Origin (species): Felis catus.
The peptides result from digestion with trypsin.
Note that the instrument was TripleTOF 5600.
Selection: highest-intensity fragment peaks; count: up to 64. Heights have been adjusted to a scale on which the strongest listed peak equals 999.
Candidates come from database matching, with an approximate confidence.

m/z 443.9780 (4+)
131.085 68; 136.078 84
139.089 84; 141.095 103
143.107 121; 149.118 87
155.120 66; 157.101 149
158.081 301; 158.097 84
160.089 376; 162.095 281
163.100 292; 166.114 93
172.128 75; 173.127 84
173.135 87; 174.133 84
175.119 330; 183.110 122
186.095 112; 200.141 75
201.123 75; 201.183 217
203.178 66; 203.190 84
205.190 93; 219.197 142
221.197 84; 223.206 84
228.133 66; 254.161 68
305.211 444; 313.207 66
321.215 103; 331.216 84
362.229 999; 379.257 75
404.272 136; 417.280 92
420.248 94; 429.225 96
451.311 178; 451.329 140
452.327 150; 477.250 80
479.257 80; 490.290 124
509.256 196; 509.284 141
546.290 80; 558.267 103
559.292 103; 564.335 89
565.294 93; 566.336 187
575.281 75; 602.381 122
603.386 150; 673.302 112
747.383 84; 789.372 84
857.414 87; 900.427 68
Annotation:
175.119 → y1 +R
331.216 → y2 +R
166.114 → y2(2+)
575.281 → y4 +ED
789.372 → y6 +VD
559.292 → y9(2+) +TVQ
362.229 → b1 +(itraq8)-G
509.256 → b2 +M(ox)
313.207 → y2-H2O
429.225 → y3-NH3
558.267 → y4-NH3
673.302 → y5-NH3
900.427 → y7-NH3
305.211 → intact tag
Plausible peptides:
  (itraq8)-GM(ox)FTVQVDEDRR (0.98)
Mods: an iTRAQ 8-plex tag on the N-terminus and oxidation on M2
Formula: C67[13C]7H121N22[15N]O25S
Calculated monoisotopic mass: 1771.8830 Da
Error: -0.1 ppm
Bond coverage: 7 of 11
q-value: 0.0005
Organism: Felis catus
Observed mass: 1771.883 Da